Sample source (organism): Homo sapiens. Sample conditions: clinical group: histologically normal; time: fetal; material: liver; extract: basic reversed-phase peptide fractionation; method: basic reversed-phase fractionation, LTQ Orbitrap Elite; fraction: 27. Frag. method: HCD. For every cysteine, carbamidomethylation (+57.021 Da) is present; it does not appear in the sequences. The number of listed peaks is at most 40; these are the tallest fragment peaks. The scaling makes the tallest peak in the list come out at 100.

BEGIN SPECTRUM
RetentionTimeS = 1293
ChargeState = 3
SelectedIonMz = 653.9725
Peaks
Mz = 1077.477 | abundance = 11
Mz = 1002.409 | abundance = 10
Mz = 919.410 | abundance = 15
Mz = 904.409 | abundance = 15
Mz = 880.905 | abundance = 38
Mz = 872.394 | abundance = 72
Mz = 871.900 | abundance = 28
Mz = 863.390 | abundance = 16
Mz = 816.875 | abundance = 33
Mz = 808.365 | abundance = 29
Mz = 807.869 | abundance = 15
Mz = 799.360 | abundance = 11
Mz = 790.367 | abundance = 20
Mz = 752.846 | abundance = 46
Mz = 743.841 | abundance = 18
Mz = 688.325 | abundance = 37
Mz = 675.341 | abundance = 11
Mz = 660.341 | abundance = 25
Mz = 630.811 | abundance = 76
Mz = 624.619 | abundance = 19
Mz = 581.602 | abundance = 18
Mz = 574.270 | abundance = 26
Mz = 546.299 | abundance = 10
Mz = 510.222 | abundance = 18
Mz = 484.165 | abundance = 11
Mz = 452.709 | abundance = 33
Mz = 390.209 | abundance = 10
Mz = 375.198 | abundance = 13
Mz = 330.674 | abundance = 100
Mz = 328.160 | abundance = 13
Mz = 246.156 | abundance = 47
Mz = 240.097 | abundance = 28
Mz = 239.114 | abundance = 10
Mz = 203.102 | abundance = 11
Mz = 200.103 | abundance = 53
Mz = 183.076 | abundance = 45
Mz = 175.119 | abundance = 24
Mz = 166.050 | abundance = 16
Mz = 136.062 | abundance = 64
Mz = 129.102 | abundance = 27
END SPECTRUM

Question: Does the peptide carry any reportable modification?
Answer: No.

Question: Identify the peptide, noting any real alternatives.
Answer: AQQQEDIKDEDEREAR
Match confidence: 99%

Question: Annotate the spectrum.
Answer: 175.119: y1; 183.076: b2-NH3; 200.103: b2; 246.156: y2; 328.160: b3; 330.674: y5(2+); 375.198: y3; 452.709: y7(2+); 510.222: y8(2+); 574.270: y9(2+); 630.811: y10(2+); 660.341: y5; 688.325: y11(2+); 743.841: y12-H2O(2+); 752.846: y12(2+); 807.869: y13-H2O(2+); 808.365: y13-NH3(2+); 816.875: y13(2+); 871.900: y14-H2O(2+); 872.394: y14-NH3(2+); 880.905: y14(2+); 904.409: y7; 1002.409: y8-NH3

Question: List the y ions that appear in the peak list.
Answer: y1, y2, y3, y5, y7, y8, y9, y10, y11, y12, y13 and y14.

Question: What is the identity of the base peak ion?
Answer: The ion at m/z 330.674 is y5(2+), corresponding to the last 5 residues (EREAR), charge 2+.

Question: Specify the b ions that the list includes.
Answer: b2 and b3.